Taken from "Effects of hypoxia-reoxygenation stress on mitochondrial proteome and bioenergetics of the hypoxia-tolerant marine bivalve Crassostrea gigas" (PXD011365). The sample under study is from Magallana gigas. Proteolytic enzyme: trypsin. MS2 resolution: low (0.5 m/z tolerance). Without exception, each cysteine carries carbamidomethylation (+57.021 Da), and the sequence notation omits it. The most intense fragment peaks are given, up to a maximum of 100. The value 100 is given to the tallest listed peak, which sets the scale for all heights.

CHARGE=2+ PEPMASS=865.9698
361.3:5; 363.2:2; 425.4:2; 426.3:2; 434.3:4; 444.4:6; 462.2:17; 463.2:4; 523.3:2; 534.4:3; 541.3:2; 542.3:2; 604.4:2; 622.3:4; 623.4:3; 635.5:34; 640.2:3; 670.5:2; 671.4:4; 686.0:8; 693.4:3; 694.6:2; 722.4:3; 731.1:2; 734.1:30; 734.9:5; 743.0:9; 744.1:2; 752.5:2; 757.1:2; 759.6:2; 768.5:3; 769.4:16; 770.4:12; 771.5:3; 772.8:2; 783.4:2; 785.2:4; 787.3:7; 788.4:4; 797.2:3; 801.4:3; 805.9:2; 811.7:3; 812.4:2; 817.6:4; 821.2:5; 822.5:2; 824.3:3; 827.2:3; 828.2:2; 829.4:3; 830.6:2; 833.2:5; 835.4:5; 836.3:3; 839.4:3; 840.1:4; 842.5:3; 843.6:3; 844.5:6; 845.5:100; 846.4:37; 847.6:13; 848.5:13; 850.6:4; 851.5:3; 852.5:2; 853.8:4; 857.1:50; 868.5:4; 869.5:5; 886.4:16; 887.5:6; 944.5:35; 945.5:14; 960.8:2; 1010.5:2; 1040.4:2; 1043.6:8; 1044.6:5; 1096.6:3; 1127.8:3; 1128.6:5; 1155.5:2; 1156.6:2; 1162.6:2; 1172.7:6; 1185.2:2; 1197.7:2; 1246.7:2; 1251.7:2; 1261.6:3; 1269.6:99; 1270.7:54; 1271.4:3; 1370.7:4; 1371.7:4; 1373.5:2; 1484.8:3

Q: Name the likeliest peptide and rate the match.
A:
1) FVNTPEVVPITTQGTK (0.99)

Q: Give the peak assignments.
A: 845.5 y8, 1269.6 y12, 1270.7 y12 iso1, 857.1 prec-H2O^2, 846.4 y8 iso1, 944.5 y9, 635.5 y12^2 or y6, 734.1 y14-H2O^2, 462.2 b4, 886.4 b8, 769.4 b7-H2O, 945.5 y9 iso1, 743.0 y14^2, 686.0 y13^2, 1043.6 y10, 787.3 b7, 1172.7 y11, 887.5 b8 iso1, 869.5 b8-NH3, 1044.6 y10 iso1, 361.3 b3, 868.5 b8-H2O, 1370.7 y13, 788.4 b7 iso1, 463.2 b4 iso1, 1371.7 y13 iso1, 434.3 a4, 1484.8 y14, 534.4 y5, 1096.6 b10, 1251.7 y12-H2O, 541.3 b5-H2O, 1197.7 b11

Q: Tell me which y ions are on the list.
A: y5, y8, y9, y10, y11, y12, y13 and y14.

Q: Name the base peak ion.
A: Identity of m/z 845.5: y8 - the last 8 residues (PITTQGTK), charge 1+.

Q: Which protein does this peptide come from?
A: Frizzled-7 (CGI_10027131, K1PPN7), residues 305 to 320; number of other genes with the same peptide: 5.

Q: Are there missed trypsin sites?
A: No missed cleavages.